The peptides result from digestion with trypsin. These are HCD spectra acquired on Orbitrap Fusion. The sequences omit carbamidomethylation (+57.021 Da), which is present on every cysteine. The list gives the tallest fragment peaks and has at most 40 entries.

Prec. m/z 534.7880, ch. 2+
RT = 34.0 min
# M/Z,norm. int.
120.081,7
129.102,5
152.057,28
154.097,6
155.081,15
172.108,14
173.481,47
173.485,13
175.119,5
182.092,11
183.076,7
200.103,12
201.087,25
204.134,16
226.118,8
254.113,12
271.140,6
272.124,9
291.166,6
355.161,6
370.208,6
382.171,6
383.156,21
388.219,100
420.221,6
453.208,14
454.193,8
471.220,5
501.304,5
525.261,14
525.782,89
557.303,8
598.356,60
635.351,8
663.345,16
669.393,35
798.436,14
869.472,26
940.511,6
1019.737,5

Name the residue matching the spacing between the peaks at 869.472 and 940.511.
The distance between the peaks is 71.039, which fits the residue mass of alanine (A), 71.037.

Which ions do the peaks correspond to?
204.134 [y2 +GK]; 291.166 [y3 +S]; 388.219 [y4 +P]; 501.304 [y5 +L]; 598.356 [y6 +P]; 669.393 [y7 +A]; 798.436 [y8 +E]; 869.472 [y9 +A]; 940.511 [y10 +A]; 200.103 [b2 +QA]; 271.140 [b3 +A]; 471.220 [b5 +EA]; 129.102 [y1-H2O]; 370.208 [y4-H2O]; 182.092 [b2-H2O]; 183.076 [b2-NH3]; 254.113 [b3-NH3]; 382.171 [b4-H2O]; 383.156 [b4-NH3]; 453.208 [b5-H2O]; 454.193 [b5-NH3]; 663.345 [b7-H2O]; 172.108 [a2]; 525.782 [p-H2O^2]; 201.087 [internal AE]; 272.124 [internal AAE]

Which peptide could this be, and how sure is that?
1. QAAEAPLPSGK (prob. 99%)

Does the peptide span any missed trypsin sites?
Count: 0.

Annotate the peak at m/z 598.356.
m/z 598.356 = y6; the last 6 residues (PLPSGK), charge 1+.